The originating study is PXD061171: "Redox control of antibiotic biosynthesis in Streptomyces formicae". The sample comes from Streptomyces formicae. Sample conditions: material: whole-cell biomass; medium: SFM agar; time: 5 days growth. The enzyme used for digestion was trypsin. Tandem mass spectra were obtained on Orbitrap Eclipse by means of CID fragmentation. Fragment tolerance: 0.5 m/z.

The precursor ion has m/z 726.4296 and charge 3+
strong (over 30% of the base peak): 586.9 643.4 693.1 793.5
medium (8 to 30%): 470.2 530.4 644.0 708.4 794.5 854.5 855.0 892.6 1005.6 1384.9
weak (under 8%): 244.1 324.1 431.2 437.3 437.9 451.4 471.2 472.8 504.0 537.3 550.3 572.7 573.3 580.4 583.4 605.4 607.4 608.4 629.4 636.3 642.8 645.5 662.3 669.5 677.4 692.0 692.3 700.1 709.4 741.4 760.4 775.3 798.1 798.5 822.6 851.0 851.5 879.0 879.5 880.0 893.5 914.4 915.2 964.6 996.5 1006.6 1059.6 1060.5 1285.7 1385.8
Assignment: (tmtpro)-QVDLLADLIVPLLPEGPA, probability 90%
Modified residues: a TMTpro tag on the N-terminus
Theoretical neutral mass: 2176.2680 Da
Precursor error: -0.5 ppm
Explained intensity: 76%
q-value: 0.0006
Neutral mass: 2176.267 Da
Assigned peaks:
244.1: y3
470.2: y5
793.5: y8
892.6: y9
1005.6: y10
760.4: b4
472.8: b6^2
1059.6: b7
530.4: b7^2
586.9: b8^2
1285.7: b9
643.4: b9^2
1384.9: b10
693.1: b10^2
798.1: b12^2
854.5: b13^2
471.2: y5 13C
794.5: y8 13C
893.5: y9 13C
1006.6: y10 13C
1060.5: b7 13C
1385.8: b10 13C